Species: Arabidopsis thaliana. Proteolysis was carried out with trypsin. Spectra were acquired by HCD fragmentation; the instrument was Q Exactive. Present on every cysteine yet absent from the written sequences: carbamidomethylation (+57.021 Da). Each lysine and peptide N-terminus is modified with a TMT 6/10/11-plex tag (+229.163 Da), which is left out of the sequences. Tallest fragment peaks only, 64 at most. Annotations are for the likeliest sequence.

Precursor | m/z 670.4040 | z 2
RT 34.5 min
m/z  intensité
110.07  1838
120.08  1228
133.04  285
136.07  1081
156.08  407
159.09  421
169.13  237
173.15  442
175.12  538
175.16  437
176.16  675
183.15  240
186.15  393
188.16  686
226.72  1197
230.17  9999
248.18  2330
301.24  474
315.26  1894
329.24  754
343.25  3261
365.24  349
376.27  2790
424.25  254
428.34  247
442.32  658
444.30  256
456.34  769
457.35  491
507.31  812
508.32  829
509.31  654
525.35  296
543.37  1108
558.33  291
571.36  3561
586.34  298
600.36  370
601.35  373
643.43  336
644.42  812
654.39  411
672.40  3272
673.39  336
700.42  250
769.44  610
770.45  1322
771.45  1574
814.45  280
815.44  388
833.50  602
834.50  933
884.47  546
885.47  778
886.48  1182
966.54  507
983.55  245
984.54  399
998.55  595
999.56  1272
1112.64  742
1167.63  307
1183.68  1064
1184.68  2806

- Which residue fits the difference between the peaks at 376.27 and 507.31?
  Delta = 131.04; match: methionine (M) (residue mass 131.04).

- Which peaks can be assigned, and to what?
  y1+ at 376.27 | y2+ at 507.31 | y4+ at 769.44 | y5+ at 884.47 | b1+ at 343.25 | b2+ at 456.34 | b3+ at 571.36 | b5+ at 833.50 | a1+ at 315.26 | a2+ at 428.34 | a3+ at 543.37 | imm. Y at 136.07 | whole tag at 230.17

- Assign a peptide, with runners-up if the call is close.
  LIDVYMK
Certainty: 98%

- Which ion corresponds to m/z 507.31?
  Ion: y2+. m/z: 507.31. Corresponds to the last 2 residues (MK), charge 1+.

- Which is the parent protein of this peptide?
  Ribosome-recycling factor, chloroplastic (RRF, Q9M1X0), residues 253 to 259; it is shared, with other genes numbering 2.

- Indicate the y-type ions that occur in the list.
  y1, y2, y4 and y5.

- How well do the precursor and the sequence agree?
  From the calculated m/z, 670.4066, an error of -3.9 ppm follows.